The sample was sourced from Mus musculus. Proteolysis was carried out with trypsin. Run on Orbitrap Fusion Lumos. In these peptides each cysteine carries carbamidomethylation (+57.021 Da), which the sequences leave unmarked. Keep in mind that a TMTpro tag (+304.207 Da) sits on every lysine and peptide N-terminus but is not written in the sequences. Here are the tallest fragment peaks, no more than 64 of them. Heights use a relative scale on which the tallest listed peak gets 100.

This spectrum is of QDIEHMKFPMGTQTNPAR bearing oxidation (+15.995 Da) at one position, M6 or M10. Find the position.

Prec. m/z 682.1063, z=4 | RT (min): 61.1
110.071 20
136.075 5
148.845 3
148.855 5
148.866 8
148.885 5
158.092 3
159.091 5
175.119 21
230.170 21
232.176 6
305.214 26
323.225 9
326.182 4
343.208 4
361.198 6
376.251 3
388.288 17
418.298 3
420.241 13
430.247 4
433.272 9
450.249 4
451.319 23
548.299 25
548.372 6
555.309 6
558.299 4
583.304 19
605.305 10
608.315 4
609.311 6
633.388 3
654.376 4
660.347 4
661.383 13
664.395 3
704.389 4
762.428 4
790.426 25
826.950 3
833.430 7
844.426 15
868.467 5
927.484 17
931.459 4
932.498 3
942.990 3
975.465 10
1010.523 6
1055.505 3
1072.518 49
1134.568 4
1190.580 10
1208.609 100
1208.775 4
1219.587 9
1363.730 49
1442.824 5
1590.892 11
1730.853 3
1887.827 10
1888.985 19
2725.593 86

The fragment evidence, y9 at 975.465, y10 at 1072.518 and y11 at 1219.587, agrees with M6 but not with M10. The modification sits at M6, so the peptide is QDIEHM(+15.99)KFPMGTQTNPAR.

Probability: 99%
Interpreted peaks:
* 175.119 = y1
* 343.208 = y3
* 558.299 = y5
* 844.426 = y8
* 975.465 = y9
* 1072.518 = y10
* 1219.587 = y11
* 433.272 = b1
* 548.299 = b2
* 661.383 = b3
* 790.426 = b4
* 927.484 = b5
* 158.092 = y1-NH3
* 326.182 = y3-NH3
* 1010.523 = b6-CH4SO
* 1442.824 = b7-CH4SO
* 932.498 = b10-H2O++
* 633.388 = a3
* 762.428 = a4
* 110.071 = imm H
* 305.214 = cleaved tag